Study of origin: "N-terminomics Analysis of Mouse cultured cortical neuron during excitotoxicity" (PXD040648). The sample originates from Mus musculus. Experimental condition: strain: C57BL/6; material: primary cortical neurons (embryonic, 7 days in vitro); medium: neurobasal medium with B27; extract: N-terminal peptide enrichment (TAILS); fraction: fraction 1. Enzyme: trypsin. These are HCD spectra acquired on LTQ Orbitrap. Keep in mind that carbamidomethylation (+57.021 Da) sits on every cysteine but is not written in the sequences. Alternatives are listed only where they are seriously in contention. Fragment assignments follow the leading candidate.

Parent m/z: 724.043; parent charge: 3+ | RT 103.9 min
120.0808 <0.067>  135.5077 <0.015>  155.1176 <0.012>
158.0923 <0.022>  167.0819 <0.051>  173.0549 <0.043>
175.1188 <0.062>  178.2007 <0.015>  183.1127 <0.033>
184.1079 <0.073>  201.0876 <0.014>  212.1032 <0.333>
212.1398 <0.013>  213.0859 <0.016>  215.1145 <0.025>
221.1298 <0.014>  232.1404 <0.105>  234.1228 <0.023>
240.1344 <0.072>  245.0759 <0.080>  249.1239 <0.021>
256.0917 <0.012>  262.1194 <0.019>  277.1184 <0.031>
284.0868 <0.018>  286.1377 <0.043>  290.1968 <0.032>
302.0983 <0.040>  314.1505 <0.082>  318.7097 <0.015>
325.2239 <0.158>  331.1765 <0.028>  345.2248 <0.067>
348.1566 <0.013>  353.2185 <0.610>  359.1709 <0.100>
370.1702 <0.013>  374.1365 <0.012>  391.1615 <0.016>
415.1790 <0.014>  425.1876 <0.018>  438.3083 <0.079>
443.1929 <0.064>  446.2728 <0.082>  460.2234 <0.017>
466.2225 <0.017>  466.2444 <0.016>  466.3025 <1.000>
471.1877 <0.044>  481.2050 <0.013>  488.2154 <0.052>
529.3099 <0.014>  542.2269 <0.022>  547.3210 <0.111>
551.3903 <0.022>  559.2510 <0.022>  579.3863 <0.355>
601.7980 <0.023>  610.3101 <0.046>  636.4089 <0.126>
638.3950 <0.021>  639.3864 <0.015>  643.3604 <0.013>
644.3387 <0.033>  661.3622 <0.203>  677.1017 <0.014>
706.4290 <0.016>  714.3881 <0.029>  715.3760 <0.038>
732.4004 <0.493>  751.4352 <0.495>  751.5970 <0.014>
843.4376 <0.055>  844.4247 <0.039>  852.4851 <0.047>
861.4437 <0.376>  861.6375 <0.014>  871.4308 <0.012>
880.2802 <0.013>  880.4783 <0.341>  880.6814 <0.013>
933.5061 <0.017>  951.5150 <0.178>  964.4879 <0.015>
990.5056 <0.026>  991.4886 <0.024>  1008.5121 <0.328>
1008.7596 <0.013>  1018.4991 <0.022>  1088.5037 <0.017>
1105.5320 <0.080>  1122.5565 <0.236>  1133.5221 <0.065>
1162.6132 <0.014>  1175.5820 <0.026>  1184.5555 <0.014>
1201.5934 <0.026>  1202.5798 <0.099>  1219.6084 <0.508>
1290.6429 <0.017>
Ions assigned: y1 +R = 175.1188, y2 +G = 232.1404, y3 +I = 345.2248, y4 +T = 446.2728, y5 +T = 547.3210, y6 +N = 661.3622, y7 +A = 732.4004, y8 +E = 861.4437, y9 +F = 1008.5121, y10 +N = 1122.5565, y11 +P = 1219.6084, y11++ = 610.3101, y12 +A = 1290.6429, b2 +(+28.03)-PG = 183.1127, b3 +G = 240.1344, b4 +L = 353.2185, b5 +L = 466.3025, b6 +L = 579.3863, b7 +G = 636.4089, b8 +D = 751.4352, b9 +E = 880.4783, b10 +A = 951.5150, b12 +PN = 1162.6132, y1-NH3 = 158.0923, y2-NH3 = 215.1145, y5-H2O = 529.3099, y6-NH3 = 644.3387, y7-H2O = 714.3881, y7-NH3 = 715.3760, y8-H2O = 843.4376, y8-NH3 = 844.4247, y9-H2O = 990.5056, y9-NH3 = 991.4886, y10-NH3 = 1105.5320, y11-H2O = 1201.5934, y11-NH3 = 1202.5798, y11-NH3++ = 601.7980, b10-H2O = 933.5061, a2 = 155.1176, a3 = 212.1398, a4 = 325.2239, a5 = 438.3083, a6 = 551.3903, a9 = 852.4851, int. GD = 173.0549, int. PN-CO = 184.1079, int. EA = 201.0876, int. PN = 212.1032, int. NF-CO = 234.1228, int. DE = 245.0759, int. FE-CO = 249.1239, int. NF = 262.1194, int. FE = 277.1184, int. GDE-H2O = 284.0868, int. LGD = 286.1377, int. GDE = 302.0983, int. FEA = 348.1566, int. PNF = 359.1709, int. NFE = 391.1615, int. PNFE = 488.2154, int. PNFEA = 559.2510, immonium F = 120.0808
Peptide call: (+28.03)-PGGLLLGDEAPNFEANTTIGR (very likely)
Mods: dimethylation on the N-terminus
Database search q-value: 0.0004
Protein's organism: Mus musculus
Neutral mass: 2169.107 Da
Order taken from the database: P1-G2